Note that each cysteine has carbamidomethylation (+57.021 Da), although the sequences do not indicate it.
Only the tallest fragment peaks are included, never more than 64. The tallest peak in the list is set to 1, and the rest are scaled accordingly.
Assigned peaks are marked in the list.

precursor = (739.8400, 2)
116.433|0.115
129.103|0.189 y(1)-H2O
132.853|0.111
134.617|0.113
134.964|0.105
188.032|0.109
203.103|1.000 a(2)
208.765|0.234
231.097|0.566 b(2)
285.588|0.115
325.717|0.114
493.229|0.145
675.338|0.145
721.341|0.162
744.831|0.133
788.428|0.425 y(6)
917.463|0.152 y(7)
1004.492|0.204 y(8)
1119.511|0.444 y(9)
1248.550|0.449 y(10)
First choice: TEEDSEEVREQK (0.90)
Modifications: none
Elemental formula: C58H95N17O28
Bonds covered: 5 of 11
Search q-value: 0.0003
Protein match: Hsp90 co-chaperone Cdc37 (CDC37, Q16543)
Organism: Homo sapiens
Order taken from the database: T1-E2, E7-K12

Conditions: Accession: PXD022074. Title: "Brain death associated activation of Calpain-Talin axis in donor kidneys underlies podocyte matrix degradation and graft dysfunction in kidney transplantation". Source species: Homo sapiens. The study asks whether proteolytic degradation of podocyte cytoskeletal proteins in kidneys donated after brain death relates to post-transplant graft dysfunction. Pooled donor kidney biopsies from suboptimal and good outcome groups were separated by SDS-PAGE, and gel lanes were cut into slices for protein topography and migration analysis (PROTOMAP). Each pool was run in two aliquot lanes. Sample conditions: run type: fraction series; material: kidney cortex biopsy, pooled; fraction: gel slice 14. Digested with trypsin. Acquired on Q Exactive HF.